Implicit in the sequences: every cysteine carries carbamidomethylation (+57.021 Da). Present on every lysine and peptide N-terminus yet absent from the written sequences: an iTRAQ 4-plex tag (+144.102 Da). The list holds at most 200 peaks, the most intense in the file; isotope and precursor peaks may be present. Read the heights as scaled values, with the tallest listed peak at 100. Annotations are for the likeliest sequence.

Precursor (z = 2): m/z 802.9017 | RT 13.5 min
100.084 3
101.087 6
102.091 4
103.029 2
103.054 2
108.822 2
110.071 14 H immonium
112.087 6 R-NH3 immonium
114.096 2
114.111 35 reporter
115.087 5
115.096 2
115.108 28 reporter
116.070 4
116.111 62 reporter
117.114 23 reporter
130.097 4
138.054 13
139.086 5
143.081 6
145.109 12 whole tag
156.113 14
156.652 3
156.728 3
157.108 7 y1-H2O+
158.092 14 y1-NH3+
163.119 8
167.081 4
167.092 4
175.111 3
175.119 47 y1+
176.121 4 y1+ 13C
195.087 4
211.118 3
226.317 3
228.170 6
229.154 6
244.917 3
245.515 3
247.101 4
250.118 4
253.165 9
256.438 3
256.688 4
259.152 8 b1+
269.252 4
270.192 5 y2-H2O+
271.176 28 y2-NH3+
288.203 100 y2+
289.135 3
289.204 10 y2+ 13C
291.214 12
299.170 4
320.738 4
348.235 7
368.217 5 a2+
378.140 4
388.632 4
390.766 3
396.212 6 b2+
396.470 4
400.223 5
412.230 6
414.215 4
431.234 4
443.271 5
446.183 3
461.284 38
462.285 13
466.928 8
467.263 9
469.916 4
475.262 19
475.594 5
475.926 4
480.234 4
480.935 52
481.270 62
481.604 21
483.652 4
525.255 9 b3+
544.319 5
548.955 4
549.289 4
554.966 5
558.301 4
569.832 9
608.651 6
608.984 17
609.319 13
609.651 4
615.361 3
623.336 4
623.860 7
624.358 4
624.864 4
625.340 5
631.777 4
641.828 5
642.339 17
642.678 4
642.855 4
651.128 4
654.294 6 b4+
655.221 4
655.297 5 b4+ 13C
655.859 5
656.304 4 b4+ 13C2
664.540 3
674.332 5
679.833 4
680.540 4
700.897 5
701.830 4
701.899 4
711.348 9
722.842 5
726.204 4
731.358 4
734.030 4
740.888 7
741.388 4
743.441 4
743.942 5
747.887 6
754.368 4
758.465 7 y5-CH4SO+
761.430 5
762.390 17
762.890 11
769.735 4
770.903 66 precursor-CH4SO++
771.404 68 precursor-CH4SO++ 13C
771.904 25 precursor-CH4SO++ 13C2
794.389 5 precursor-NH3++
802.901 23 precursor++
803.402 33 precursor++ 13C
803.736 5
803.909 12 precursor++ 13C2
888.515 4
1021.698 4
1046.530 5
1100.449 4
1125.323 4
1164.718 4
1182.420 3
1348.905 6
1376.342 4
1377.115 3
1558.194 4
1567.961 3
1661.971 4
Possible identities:
1) NHEEEM[+15.9949]KDLR	secure, 98%
Precursor error: +1.3 ppm; Matched intensity: 46%; Bonds covered: 6 of 9; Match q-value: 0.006; Protein: Keratin, type I cytoskeletal 10 (KRT10, P13645); Position in protein: 286-295; Taxon: Homo sapiens; Observed mass: 1603.789 Da

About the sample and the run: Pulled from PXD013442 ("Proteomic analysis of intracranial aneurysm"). The sample analysed here came from Homo sapiens. Experimental condition: material: brain vessel tissue; groups in itraq mix: control and three intracranial aneurysm subgroups (pooled). Enzymatic digestion was performed using trypsin. The measurements used LTQ Orbitrap as the mass spectrometer and HCD for fragmentation.